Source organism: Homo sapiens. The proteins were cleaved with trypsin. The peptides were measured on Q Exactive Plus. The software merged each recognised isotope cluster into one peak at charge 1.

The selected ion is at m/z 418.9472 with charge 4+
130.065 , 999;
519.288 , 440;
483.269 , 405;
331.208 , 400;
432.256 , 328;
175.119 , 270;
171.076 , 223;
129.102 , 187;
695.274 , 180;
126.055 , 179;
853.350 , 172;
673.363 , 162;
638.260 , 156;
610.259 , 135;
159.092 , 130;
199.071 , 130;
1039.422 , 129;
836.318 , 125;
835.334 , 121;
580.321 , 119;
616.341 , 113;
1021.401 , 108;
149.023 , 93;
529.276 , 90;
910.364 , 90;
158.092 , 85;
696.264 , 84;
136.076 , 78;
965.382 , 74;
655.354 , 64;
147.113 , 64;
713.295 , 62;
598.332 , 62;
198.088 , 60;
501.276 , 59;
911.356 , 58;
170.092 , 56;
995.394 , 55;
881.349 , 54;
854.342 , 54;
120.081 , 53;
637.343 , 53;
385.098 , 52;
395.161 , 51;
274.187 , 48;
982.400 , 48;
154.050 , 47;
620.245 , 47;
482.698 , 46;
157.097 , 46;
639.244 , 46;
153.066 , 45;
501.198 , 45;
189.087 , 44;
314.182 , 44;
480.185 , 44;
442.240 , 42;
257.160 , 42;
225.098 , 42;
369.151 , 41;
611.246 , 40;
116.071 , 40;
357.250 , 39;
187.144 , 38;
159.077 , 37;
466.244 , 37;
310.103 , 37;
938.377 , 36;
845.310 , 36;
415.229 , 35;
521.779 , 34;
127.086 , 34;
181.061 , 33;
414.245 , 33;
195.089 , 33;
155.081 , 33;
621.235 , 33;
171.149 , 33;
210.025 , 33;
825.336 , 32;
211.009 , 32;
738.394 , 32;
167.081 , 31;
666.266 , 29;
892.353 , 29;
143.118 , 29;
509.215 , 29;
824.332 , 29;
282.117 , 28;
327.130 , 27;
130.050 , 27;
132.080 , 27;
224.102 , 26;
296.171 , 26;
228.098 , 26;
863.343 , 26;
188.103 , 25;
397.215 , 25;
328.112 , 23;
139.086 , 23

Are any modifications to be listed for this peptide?
Nope.

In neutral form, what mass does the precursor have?
The calculation (m/z − 1.00728) × 4 returns 1671.760 Da.

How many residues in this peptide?
16 residues long.

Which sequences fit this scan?
QSESSHGWTGPSTGVR
Confidence: 0.99
Close rivals: -

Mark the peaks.
175.12 [y1] | 274.19 [y2] | 331.21 [y3] | 432.26 [y4] | 519.29 [y5] | 616.34 [y6] | 673.36 [y7] | 158.09 [y1-NH3] | 257.16 [y2-NH3] | 314.18 [y3-NH3] | 414.25 [y4-H2O] | 415.23 [y4-NH3] | 501.28 [y5-H2O] | 598.33 [y6-H2O] | 655.35 [y7-H2O] | 198.09 [b2-H2O] | 199.07 [b2-NH3] | 327.13 [b3-H2O] | 328.11 [b3-NH3] | 501.20 [b5-H2O] | 695.27 [b7-H2O] | 696.26 [b7-NH3] | 881.35 [b8-H2O] | 982.40 [b9-H2O] | 1039.42 [b10-H2O] | 188.10 [a2] | 282.12 [int(SHG)] | 369.15 [int(SSHG)] | 159.09 [W immonium]

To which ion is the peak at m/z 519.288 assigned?
The annotation at m/z 519.288 is y5, which stands for the last 5 residues (STGVR), charge 1+.

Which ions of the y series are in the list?
y1, y2, y3, y4, y5, y6 and y7.

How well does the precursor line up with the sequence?
Expected m/z 418.9473; deviation -0.2 ppm.

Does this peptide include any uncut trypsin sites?
No site was missed.